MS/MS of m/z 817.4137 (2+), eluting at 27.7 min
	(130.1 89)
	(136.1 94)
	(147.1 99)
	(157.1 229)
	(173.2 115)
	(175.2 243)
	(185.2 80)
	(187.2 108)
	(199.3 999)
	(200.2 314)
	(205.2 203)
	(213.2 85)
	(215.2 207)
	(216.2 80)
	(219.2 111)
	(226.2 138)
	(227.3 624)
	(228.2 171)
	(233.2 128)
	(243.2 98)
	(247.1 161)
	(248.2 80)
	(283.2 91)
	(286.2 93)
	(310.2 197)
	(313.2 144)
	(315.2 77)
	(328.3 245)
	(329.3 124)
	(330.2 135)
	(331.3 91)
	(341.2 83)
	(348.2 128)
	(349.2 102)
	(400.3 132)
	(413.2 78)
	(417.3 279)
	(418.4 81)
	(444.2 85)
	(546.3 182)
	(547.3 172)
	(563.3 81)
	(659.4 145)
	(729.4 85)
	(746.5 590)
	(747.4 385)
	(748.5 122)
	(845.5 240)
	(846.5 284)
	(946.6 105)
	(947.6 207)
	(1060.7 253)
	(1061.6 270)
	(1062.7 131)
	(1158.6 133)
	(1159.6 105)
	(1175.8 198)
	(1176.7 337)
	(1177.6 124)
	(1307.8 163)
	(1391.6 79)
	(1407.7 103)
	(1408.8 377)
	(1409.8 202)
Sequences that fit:
  LITMDNTVSIENQR - confident, 99%
Mods: none; Elemental formula: C67H116N20O25S; Precursor error: -0.8 ppm; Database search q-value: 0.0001; Protein match: Leucine-rich repeat-containing protein DDB_G0290503 (LOC113219404, A0A7M7SSA8); Protein's organism: Apis mellifera; Observed mass: 1632.813 Da; Order not shown by the fragments: M4-D5, N12-Q13
Ions assigned: 175.2 y1+; 417.3 y3+; 546.3 y4+; 659.4 y5+; 746.5 y6+; 845.5 y7+; 946.6 y8+; 1060.7 y9+; 1407.7 y12+; 227.3 b2+; 328.3 b3+; 157.1 y1-H2O+; 286.2 y2-NH3+; 400.3 y3-NH3+; 729.4 y6-NH3+; 1158.6 y10-NH3+; 199.3 a2+; 418.4 y3+ 13C; 1159.6 y10-NH3+ 13C

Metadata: The sample comes from Apis mellifera. Experimental condition: material: hemocytes; extract: cell-surface tryptic shaving peptides. Protease used: trypsin. Note that the data were acquired on Orbitrap Exploris 240 with HCD fragmentation. Fragment m/z values are accurate only to about 0.5.